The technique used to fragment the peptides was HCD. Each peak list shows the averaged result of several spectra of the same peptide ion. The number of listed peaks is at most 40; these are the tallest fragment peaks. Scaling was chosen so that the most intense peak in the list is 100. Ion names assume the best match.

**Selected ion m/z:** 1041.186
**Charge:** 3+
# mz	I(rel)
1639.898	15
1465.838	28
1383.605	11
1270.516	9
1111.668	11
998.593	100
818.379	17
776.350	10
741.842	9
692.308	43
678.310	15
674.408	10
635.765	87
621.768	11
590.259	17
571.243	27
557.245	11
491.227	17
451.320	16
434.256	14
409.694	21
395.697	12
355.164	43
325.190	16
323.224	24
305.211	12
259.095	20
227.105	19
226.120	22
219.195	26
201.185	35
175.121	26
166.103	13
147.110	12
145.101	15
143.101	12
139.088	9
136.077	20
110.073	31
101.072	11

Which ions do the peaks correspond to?
101.072: Q immonium, 110.073: H immonium, 136.077: Y immonium, 175.121: y1, 226.120: internal-PQ, 227.105: internal-PE, 305.211: cleaved tag, 325.190: internal-PQV, 355.164: internal-PEQ, 409.694: b4 2+, 434.256: b1, 491.227: b5 2+, 571.243: b6 2+, 635.765: b7 2+, 674.408: y6, 692.308: b8 2+, 741.842: b9 2+, 776.350: b10-H2O 2+, 818.379: b4, 998.593: y9, 1111.668: y10, 1270.516: b7, 1383.605: b8, 1465.838: y13, 1639.898: y15

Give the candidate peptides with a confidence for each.
(itraq8)-EC(cam)SHYC(cam)ELVSSPEQIPQVLAIAMR
Confidence in the match: 0.99

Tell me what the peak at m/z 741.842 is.
The peak at m/z 741.842 comes from b9 2+, that is, the first 9 residues (ECSHYCELV), charge 2+.